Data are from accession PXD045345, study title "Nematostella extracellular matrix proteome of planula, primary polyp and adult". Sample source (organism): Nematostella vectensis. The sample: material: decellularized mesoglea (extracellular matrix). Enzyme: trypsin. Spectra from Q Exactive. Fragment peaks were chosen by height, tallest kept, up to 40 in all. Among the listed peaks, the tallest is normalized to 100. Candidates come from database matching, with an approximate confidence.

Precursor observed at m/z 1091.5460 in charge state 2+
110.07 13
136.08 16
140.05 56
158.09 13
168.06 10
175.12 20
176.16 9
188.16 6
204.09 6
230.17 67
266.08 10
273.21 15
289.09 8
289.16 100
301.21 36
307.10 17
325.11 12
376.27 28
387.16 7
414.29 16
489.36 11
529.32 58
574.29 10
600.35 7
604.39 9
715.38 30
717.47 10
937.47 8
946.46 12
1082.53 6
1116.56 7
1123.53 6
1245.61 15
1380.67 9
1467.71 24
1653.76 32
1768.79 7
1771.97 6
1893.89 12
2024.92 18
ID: [TMT6plex]-ALDADSGSLGEVTYGIDGGR
Match confidence: 99%
Mods: a TMT 6/10/11-plex tag on the N-terminus
Formula: C89[13C]4H149N24[15N]O35
Calculated mass: 2181.0752 Da
Matched intensity: 70%
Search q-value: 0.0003
Precursor neutral mass: 2181.077 Da
Order not shown by the fragments: G7-S8, V12-Y14, G15-D17
Annotation:
| m/z | ion |
|---|---|
| 136.08 | imm. Y |
| 158.09 | y1-NH3+ |
| 175.12 | y1+ |
| 230.17 | cleaved tag |
| 273.21 | a1+ |
| 289.16 | y3+ |
| 301.21 | b1+ |
| 387.16 | y4-NH3+ |
| 414.29 | b2+ |
| 529.32 | b3+ |
| 574.29 | y6+ |
| 600.35 | b4+ |
| 715.38 | b5+ |
| 937.47 | y9+ |
| 946.46 | b8+ |
| 1082.53 | parent-H2O++ |
| 1116.56 | b10+ |
| 1123.53 | y11+ |
| 1245.61 | b11+ |
| 1380.67 | y14+ |
| 1467.71 | y15+ |
| 1653.76 | y17+ |
| 1768.79 | y18+ |
| 1893.89 | b17+ |